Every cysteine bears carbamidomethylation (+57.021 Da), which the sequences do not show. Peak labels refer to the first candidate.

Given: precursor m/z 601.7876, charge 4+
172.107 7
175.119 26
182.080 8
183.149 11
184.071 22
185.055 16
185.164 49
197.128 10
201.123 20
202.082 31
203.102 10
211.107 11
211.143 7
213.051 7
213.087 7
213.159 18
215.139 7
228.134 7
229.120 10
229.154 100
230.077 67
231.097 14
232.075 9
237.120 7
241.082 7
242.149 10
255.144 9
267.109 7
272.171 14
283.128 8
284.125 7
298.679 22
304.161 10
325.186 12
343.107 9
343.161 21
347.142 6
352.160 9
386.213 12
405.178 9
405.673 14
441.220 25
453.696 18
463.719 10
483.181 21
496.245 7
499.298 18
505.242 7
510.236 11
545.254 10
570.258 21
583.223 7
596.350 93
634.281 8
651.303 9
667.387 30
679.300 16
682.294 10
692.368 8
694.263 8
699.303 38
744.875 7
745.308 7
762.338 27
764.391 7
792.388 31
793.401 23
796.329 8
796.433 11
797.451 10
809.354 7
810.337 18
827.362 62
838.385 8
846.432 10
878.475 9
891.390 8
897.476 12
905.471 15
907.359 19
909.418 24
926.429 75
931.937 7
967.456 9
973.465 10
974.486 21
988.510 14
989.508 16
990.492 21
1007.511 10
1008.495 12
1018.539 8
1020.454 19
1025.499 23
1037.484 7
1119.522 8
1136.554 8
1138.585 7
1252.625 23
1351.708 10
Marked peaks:
175.119: y1
304.161: y2
441.220: y3
570.258: y4
699.303: y5
827.362: y6
926.429: y7
463.719: y7²⁺
1025.499: y8
1138.585: y9
1252.625: y10
1351.708: y11
744.875: y12²⁺
931.937: y15²⁺
967.456: y16²⁺
230.077: b2
343.161: b3
809.354: y6-H2O
810.337: y6-NH3
405.178: y6-H2O²⁺
405.673: y6-NH3²⁺
213.051: b2-NH3
973.465: b17-H2O²⁺
202.082: a2
352.160: internal-VDH
Sequence: NDIQACVDHVNLVVQEEHER (prob. 99%)
Modifications: only the fixed ones
Chemical formula: C99H158N32O36S
Cleavages seen: 16 of 19
Species: Homo sapiens
Order taken from the database: N1-D2, C6-D8

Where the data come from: The sample was prepared from Homo sapiens. Sample details: clinical group: rheumatoid arthritis; material: CD14+ monocytes; treatment: tocilizumab; time: 4 months; method: LC-MS/MS Q Exactive. Which fragmentation method? HCD.